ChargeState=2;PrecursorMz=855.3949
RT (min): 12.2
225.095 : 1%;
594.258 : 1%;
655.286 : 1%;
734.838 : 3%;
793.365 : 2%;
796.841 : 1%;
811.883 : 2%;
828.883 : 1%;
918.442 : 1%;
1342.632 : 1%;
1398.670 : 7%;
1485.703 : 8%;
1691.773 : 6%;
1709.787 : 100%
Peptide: SHSGPQAQHFAC[+57.0215]INR - 0.90
Formula: C71H108N26O22S; Mass error: -5.8 ppm; Bond coverage: 5 of 14; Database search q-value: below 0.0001; Neutral mass: 1708.775 Da
Matched peaks: 225.095: b2 | 594.258: b6 | 734.838: y13-NH3²⁺ | 793.365: b8 | 811.883: y14²⁺ | 1398.670: y12 | 1485.703: y13 | 1709.787: prec

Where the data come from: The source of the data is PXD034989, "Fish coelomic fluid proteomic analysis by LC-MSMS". Proteins were proteolysed with trypsin. Instrument | timsTOF Pro.